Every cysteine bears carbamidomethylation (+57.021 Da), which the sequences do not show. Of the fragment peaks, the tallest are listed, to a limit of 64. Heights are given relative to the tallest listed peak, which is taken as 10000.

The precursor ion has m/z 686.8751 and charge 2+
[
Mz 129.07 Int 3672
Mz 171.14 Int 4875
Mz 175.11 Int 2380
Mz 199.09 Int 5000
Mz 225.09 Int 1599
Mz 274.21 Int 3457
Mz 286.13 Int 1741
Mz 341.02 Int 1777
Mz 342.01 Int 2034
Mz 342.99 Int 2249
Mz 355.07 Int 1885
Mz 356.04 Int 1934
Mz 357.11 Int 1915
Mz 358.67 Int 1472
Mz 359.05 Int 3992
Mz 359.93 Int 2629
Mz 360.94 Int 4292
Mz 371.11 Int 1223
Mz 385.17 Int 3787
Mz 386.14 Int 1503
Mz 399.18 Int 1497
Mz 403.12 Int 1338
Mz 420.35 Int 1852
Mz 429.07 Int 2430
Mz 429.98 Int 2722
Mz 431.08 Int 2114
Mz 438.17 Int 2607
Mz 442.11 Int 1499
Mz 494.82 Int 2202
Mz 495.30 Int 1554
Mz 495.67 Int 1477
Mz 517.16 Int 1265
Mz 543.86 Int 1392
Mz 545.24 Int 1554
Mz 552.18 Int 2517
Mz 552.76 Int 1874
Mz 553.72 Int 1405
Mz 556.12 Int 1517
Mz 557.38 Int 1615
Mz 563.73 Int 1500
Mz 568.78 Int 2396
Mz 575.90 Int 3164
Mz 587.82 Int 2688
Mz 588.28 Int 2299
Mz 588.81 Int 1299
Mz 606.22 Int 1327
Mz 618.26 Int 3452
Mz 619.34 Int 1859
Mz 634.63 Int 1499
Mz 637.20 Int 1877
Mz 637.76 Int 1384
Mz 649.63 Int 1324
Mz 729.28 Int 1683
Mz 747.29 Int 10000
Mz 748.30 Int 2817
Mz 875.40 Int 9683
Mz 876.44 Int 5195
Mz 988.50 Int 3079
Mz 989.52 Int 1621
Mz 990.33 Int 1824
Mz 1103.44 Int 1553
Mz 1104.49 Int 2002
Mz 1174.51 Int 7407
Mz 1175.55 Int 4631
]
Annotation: 747.29 -> y6, 875.40 -> y7, 1174.51 -> y10, 876.44 -> y7 isotope, 199.09 -> b2, 171.14 -> a2, 1175.55 -> y10 isotope, 385.17 -> b4, 274.21 -> y2, 618.26 -> y5, 988.50 -> y8, 748.30 -> y6 isotope, 587.82 -> y10++, 438.17 -> y7++, 175.11 -> y1, 494.82 -> y8++, 619.34 -> y5 isotope, 729.28 -> y6-H2O, 989.52 -> y8 isotope, 1103.44 -> y9, 403.12 -> y3, 517.16 -> y4
Best hit: VVADIKETNEVR
Est. probability: 0.99
Elemental formula: C58H101N17O21
Calculated monoisotopic mass: 1371.7358 Da
Mass error: -0.1 ppm
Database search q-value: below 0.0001
Protein's organism: Trichodesmium erythraeum
Residues whose order the peaks leave open: none

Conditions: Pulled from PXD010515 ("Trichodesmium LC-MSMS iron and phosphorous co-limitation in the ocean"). The biological source of the sample is Trichodesmium erythraeum IMS101. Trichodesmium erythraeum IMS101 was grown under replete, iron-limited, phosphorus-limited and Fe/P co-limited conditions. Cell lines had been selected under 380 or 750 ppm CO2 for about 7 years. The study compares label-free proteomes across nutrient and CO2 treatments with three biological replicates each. Sample conditions: strain: IMS101. The peptides result from digestion with trypsin. These spectra were measured on Orbitrap Fusion. Fragment masses are of low resolution, good to about 0.5 m/z.